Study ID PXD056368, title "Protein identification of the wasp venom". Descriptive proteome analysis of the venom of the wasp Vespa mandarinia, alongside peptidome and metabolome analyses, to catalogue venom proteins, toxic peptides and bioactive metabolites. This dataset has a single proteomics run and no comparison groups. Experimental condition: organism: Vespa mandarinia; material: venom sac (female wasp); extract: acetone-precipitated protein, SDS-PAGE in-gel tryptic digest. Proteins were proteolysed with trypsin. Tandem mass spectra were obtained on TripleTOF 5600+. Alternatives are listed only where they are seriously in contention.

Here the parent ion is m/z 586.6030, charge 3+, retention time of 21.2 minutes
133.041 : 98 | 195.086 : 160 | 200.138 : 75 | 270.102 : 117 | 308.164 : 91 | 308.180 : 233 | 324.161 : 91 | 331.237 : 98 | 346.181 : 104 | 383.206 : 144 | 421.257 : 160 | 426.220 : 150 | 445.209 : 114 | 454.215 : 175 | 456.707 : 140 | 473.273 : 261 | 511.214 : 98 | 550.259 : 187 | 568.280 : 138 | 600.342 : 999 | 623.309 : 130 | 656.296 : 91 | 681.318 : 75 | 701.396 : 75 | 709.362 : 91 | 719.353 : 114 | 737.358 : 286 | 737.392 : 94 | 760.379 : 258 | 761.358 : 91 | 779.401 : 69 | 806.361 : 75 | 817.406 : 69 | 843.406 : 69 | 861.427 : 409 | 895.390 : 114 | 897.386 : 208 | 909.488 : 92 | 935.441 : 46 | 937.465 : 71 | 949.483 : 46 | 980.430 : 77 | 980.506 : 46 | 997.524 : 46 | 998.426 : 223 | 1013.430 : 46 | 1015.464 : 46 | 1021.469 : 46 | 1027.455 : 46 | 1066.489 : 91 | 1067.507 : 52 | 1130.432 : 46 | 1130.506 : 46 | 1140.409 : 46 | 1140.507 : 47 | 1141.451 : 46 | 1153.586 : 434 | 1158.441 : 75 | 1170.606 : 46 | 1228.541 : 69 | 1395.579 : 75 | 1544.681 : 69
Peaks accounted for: 331.24 (y(3)) | 600.34 (y(6)) | 760.38 (y(7)) | 861.43 (y(8)) | 195.09 (b(2)) | 421.26 (b(4)) | 623.31 (b(6)) | 737.36 (b(8)) | 897.39 (b(9)) | 998.43 (b(10)) | 806.36 (b(16)^2) | 843.41 (y(8)-H2O) | 719.35 (b(8)-H2O) | 980.43 (b(10)-H2O) | 709.36 (a(8))
Candidates:
#1 GHIISDGGC(cam)TC(cam)PGDIAK [firm]
Mods: carbamidomethylation on C9 and carbamidomethylation on C11; Chemical formula: C71H116N22O26S2; Monoisotopic mass: 1756.7873 Da; Precursor error: -0.0 ppm; Bonds covered: 9 of 16; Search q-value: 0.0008; Order not fixed by the main ion series: G1-H2, S5-D6, P12-D14, I15-A16